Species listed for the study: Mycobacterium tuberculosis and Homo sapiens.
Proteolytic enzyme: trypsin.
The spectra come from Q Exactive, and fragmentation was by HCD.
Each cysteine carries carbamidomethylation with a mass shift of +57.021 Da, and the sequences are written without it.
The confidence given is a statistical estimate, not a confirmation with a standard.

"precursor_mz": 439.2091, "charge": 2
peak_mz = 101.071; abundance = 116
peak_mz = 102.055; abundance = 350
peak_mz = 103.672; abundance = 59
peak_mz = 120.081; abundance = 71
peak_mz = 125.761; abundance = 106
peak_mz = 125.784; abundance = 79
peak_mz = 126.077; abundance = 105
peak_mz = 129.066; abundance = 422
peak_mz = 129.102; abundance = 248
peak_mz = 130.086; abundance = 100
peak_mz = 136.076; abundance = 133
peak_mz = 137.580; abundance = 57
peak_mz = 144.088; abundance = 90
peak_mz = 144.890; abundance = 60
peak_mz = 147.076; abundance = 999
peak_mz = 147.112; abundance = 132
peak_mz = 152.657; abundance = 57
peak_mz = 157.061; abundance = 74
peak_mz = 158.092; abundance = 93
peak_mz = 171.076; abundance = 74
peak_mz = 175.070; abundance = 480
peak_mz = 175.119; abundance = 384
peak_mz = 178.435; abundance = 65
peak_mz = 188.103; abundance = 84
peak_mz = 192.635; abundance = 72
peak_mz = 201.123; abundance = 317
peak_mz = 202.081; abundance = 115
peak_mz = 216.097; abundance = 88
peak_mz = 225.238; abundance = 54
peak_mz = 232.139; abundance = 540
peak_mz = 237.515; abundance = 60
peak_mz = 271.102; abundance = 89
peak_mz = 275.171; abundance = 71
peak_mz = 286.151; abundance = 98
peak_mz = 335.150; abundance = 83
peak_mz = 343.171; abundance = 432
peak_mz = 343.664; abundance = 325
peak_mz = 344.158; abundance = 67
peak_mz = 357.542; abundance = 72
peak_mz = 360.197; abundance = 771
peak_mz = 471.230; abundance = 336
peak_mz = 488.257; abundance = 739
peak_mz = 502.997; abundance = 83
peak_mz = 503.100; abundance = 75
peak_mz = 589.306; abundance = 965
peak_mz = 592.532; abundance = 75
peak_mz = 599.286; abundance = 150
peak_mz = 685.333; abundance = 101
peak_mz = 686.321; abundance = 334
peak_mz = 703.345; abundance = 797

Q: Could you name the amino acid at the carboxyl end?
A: R = arginine.

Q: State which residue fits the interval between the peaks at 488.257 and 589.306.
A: The difference is 101.049, which corresponds to threonine (T), residue mass 101.048.

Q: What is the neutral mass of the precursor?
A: Evaluating 2 × (m/z − 1.00728) gives 876.404 Da.

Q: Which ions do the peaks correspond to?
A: 175.119: y1+; 232.139: y2+; 360.197: y3+; 488.257: y4+; 589.306: y5+; 703.345: y6+; 175.070: b2+; 158.092: y1-NH3+; 343.171: y3-NH3+; 471.230: y4-NH3+; 286.151: y5-H2O++; 685.333: y6-H2O+; 686.321: y6-NH3+; 343.664: y6-NH3++; 157.061: b2-H2O+; 271.102: b3-H2O+; 147.076: a2+; 188.103: internal NT-CO; 202.081: internal SN; 216.097: internal NT; 101.071: Imm-Q

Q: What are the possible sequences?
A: SSNTQQGR
P(correct): 0.99

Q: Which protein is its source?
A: Alpha-amylase 1A (AMY1A, P0DUB6, Homo sapiens), residues 18 to 25.

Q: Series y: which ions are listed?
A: y1, y2, y3, y4, y5 and y6.